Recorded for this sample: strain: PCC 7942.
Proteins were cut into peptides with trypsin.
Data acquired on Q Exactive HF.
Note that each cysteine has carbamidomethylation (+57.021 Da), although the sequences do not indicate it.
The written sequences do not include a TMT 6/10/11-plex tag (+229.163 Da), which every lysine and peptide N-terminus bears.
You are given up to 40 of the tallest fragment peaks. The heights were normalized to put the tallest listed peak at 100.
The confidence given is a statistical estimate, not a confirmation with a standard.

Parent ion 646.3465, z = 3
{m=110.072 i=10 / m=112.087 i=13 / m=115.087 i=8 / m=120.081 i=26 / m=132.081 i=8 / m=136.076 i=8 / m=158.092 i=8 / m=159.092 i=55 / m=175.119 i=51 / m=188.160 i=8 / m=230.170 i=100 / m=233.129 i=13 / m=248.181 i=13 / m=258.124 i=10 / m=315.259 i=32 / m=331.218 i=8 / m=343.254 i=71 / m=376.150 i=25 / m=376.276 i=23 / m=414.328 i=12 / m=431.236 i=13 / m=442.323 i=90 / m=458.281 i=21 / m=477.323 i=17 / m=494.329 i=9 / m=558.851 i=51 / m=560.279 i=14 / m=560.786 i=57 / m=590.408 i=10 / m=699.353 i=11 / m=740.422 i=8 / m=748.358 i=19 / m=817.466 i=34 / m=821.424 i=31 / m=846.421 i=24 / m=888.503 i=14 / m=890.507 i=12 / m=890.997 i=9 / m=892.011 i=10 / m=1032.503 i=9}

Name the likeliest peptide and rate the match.
LVPYDAWFREQQR (very high, 99%)

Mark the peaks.
175.119 -> y_1 | 431.236 -> y_3 | 560.279 -> y_4 | 560.786 -> y_8²⁺ | 748.358 -> y_11²⁺ | 343.254 -> b_1 | 442.323 -> b_2 | 817.466 -> b_5 | 888.503 -> b_6 | 158.092 -> y_1-NH3 | 699.353 -> y_5-NH3 | 846.421 -> y_6-NH3 | 1032.503 -> y_7-NH3 | 315.259 -> a_1 | 414.328 -> a_2 | 258.124 -> internal AW | 376.150 -> internal PYD | 112.087 -> R-NH3 immonium | 120.081 -> F immonium | 136.076 -> Y immonium | 159.092 -> W immonium | 230.170 -> intact tag

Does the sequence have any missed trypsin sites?
After R9; 1 in total.